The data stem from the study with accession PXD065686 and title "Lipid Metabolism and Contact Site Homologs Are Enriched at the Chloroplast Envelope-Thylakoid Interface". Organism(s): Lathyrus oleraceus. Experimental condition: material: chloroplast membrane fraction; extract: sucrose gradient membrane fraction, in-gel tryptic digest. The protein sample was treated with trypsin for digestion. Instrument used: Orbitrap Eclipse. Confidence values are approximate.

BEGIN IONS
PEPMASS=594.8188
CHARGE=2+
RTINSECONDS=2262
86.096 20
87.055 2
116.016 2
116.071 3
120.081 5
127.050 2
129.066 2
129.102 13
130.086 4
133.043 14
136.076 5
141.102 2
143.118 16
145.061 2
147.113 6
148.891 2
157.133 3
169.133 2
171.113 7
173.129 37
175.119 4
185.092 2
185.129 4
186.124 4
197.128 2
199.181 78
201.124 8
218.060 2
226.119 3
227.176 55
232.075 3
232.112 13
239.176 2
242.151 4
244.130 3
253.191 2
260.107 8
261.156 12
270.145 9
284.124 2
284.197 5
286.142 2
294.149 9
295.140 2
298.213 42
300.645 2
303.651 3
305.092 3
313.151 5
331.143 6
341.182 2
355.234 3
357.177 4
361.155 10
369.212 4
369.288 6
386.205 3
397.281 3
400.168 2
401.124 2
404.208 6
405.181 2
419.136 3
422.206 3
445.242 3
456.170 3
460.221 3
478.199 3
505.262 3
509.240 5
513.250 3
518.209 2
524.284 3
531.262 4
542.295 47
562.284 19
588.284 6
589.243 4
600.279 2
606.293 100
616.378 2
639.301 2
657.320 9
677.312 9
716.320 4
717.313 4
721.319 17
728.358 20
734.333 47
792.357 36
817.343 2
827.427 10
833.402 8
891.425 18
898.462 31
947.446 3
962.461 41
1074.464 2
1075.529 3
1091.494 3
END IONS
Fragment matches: y1 = 147.113; y2 = 294.149; y3 = 422.206; y4 = 509.240; y5 = 606.293; y5^2 = 303.651; y6 = 721.319; y7 = 792.357; y8 = 891.425; y9 = 962.461; b2 = 227.176; b3 = 298.213; b4 = 397.281; y1-H2O = 129.102; y1-NH3 = 130.086; y3-NH3 = 405.181; y4-CH4SO = 445.242; y5-CH4SO = 542.295; y5-H2O = 588.284; y6-CH4SO = 657.320; y7-CH4SO = 728.358; y8-CH4SO = 827.427; y9-CH4SO = 898.462; a2 = 199.181; a4 = 369.288; internal-AV-CO = 143.118; internal-LA-CO = 157.133; internal-AV = 171.113; internal-PS = 185.092; internal-LA = 185.129; internal-AVA = 242.151; internal-ADP = 284.124; internal-LAV = 284.197; internal-VAD = 286.142; internal-PSQ-H2O = 295.140; internal-PSQ = 313.151; internal-LAVA = 355.234; internal-AVAD = 357.177; imm. L/I = 86.096
Interpretation: LLAVADPSQM[+15.9949]K - high, 99%
PTMs: oxidation on M10; Formula: C51H89N13O17S; Monoisotopic mass: 1187.6220 Da; Precursor mass error: +0.9 ppm; Explained intensity: 66%; Cleavages seen: 9 of 10; Protein: Uncharacterized protein (KIW84_050327, A0A9D5ABX6); Observed mass: 1187.623 Da